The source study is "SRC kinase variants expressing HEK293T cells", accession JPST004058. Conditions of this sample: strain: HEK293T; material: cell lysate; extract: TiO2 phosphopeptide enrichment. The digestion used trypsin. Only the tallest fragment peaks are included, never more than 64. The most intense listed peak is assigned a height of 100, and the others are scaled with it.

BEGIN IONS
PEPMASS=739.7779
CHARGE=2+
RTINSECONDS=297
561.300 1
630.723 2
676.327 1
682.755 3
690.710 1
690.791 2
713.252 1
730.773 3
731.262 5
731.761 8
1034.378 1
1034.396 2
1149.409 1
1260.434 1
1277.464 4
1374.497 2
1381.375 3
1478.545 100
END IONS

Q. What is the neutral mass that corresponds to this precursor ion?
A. M = (m/z − 1.00728) × 2 = 1477.541 Da.

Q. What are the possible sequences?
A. NSQDDY[Phospho]DEERK, probability 0.99

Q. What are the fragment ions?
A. 1478.545 [p], 731.761 [p-NH3(2+)+i], 731.262 [p-NH3(2+)], 1277.464 [y9], 682.755 [y10(2+)], 730.773 [p-H2O(2+)], 630.723 [y9-NH3(2+)], 690.791 [p-H3PO4(2+)], 561.300 [y4], 676.327 [y5], 1034.378 [y7], 1260.434 [y9-NH3], 1149.409 [y8]

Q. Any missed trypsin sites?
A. 1: after R10.